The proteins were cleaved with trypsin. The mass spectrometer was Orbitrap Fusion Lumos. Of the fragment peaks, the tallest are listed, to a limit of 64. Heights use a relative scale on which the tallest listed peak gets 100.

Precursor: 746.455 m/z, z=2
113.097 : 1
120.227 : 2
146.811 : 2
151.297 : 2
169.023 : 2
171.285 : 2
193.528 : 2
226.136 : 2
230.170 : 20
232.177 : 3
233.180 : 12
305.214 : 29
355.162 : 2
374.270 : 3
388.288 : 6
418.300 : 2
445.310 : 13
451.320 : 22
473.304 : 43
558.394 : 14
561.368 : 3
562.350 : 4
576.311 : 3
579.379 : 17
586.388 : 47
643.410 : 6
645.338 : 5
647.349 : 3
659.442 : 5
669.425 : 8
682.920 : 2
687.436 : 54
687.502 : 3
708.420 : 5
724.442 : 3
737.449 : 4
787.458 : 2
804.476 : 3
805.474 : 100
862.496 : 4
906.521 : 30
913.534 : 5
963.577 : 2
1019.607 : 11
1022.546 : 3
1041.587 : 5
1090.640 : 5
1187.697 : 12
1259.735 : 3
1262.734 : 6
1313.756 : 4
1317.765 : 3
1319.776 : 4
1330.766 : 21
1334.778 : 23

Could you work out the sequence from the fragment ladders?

A neutral mass of 1490.895 Da follows from the precursor at m/z 746.455 with charge 2+.

y ladder, starting at 19.018 for water plus a proton, read from the C-terminus:
y1 451.320: +432.302 = K(+304.21)
y2 579.379: +128.059 = Q
y3 708.420: +129.041 = E
y4 805.474: +97.054 = P
y5 906.521: +101.047 = T
y6 1019.607: +113.086 = L/I
y7 1090.640: +71.033 = A
End of the y ladder to MH+: 401.26 = P with the terminal +304.21

Take a proton (1.007) as the start and read the b series from the N-terminus:
b2 473.304: +472.297 = perhaps A + P, after taking off the terminal +304.21 (order unknown)
b3 586.388: +113.084 = L/I
b4 687.436: +101.048 = T
b6 913.534: +226.098 = perhaps E + P (order unknown)
b7 1041.587: +128.053 = Q
Gap from the last b ion to MH+ - H2O: 432.31 = K(+304.21)

The matching peptide is [TMTpro]-PALTPEQK[TMTpro]; 1490.895 Da is its calculated mass. The ladders do not distinguish L from I.

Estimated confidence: confident
Labelled peaks: y1 451.320 | y2 579.379 | y3 708.420 | y4 805.474 | y5 906.521 | y6 1019.607 | y7 1090.640 | b2 473.304 | b3 586.388 | b4 687.436 | b6 913.534 | b7 1041.587 | y2-H2O 561.368 | y2-NH3 562.350 | y4-H2O 787.458 | b4-H2O 669.425 | a1 374.270 | a2 445.310 | a3 558.394 | a4 659.442 | precursor-H2O++ 737.449 | int. PEQ 355.162 | intact tag 305.214